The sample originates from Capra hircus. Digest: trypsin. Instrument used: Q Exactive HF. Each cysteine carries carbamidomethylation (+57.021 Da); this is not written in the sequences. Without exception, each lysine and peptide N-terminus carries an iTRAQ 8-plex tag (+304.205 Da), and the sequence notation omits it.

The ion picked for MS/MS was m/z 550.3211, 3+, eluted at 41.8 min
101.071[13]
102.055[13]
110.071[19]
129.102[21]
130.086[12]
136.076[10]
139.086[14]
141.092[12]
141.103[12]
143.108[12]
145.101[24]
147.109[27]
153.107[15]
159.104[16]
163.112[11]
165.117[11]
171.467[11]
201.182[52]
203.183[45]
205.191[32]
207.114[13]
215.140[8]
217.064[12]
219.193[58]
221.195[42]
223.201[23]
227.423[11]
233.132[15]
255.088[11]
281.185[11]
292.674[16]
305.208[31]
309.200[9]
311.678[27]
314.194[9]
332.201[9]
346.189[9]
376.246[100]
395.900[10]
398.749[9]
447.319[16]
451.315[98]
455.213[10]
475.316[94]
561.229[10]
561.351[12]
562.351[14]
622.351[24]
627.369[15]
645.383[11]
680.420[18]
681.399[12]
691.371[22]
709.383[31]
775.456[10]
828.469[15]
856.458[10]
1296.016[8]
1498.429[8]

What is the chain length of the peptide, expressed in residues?
The peptide has 9 residues.

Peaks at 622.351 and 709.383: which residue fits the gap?
A gap of 87.032 fits serine (S), residue mass 87.032.

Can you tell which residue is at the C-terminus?
It is lysine (K).

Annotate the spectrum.
- 451.315: y1
- 680.420: y3
- 376.246: b1
- 475.316: b2
- 622.351: b3
- 709.383: b4
- 856.458: b5
- 562.351: y2-NH3
- 332.201: y3-NH3++
- 645.383: b4-CH4SO
- 691.371: b4-H2O
- 447.319: a2
- 101.071: Imm-Q

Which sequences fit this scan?
AVM(ox)SFLTQK
How sure: 99%
Could also be: none

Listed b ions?
b1, b2, b3, b4 and b5.

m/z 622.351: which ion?
Ion: b3. m/z: 622.351. Corresponds to the first 3 residues (AVM), charge 1+.

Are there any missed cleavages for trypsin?
No missed sites.